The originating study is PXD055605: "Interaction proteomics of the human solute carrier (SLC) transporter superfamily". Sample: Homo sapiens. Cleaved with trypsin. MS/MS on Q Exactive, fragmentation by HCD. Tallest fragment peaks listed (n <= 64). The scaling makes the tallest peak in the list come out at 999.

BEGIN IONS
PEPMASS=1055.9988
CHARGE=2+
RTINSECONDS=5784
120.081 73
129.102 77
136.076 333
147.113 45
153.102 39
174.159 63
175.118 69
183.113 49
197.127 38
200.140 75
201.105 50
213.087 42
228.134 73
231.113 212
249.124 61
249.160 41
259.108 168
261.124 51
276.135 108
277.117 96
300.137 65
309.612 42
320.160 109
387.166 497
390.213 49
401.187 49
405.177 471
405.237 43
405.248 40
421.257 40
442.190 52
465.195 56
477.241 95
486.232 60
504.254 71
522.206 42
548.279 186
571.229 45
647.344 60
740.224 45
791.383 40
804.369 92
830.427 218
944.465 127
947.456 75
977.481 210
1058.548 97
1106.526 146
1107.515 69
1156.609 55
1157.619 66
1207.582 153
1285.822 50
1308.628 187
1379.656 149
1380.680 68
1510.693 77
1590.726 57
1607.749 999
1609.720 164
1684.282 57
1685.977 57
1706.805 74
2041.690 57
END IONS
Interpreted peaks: 175.118: y1 | 390.213: y3 | 477.241: y4 | 548.279: y5 | 647.344: y6 | 977.481: y9 | 1106.526: y10 | 1207.582: y11 | 1308.628: y12 | 1379.656: y13 | 1510.693: y14 | 1607.749: y15 | 804.369: y15²⁺ | 1706.805: y16 | 277.117: b2 | 405.177: b3 | 1590.726: y15-NH3 | 259.108: b2-H2O | 387.166: b3-H2O | 486.232: b4-H2O | 249.124: a2 | 197.127: internal-VP | 200.140: internal-QV-CO | 228.134: internal-QV | 276.135: internal-FQ | 300.137: internal-PMA | 401.187: internal-PMAT | 120.081: imm. F
Assignment: EFQVPMATTEGC[+57.0215]LVASTNR
Certainty: high
Lower-ranked matches: none in contention
Modifications: carbamidomethylation on C12; Calculated mass: 2109.9823 Da; Bonds covered: 14 of 18; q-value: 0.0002; Protein match: 3-hydroxy-3-methylglutaryl-coenzyme A reductase (HMGCR, P04035); Residues: 550-568; Precursor neutral mass: 2109.983 Da; Stretches of unproven order: E1-F2, G11-L13, T17-N18